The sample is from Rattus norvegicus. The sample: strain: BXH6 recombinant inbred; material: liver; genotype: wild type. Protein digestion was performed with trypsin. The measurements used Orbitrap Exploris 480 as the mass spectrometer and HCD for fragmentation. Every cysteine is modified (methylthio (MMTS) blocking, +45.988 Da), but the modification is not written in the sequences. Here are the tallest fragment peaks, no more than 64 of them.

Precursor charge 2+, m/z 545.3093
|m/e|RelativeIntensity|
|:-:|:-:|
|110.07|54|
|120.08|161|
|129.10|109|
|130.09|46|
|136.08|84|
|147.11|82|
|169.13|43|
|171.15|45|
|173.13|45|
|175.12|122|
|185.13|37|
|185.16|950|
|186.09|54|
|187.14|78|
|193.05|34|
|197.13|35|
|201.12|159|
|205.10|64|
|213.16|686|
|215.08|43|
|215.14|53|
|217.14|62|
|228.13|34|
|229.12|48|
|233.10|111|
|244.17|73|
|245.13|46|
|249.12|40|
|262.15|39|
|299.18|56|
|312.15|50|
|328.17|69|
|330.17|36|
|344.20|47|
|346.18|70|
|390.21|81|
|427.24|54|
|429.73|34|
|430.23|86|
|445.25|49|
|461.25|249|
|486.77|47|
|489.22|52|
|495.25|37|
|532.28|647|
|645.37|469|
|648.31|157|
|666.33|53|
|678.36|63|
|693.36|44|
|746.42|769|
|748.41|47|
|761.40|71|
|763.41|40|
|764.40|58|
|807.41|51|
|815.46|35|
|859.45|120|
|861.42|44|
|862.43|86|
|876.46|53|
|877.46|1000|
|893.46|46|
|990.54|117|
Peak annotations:
  175.12 y1 +R
  262.15 y2 +S
  390.21 y3 +Q
  461.25 y4 +A
  532.28 y5 +A
  645.37 y6 +L
  746.42 y7 +T
  877.46 y8 +M
  990.54 y9 +L
  213.16 b2 +VL
  344.20 b3 +M
  445.25 b4 +T
  859.45 y8-H2O
  430.23 y8-H2O++
  486.77 y9-H2O++
  427.24 b4-H2O
  185.16 a2
  185.13 int. LA
  187.14 int. TL-CO
  197.13 int. TL-H2O
  205.10 int. MT-CO
  215.08 int. MT-H2O
  215.14 int. TL
  217.14 int. LM-CO
  233.10 int. MT
  245.13 int. LM
  328.17 int. LMT-H2O
  346.18 int. LMT
Interpretation: VLMTLAAQSR
Probability: 99%
PTMs: none
Calculated mass: 1088.6012 Da
Share of listed intensity explained: 74%
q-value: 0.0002
Protein's organism: Rattus norvegicus
Measured neutral mass: 1088.604 Da
Order not fixed by the main ion series: none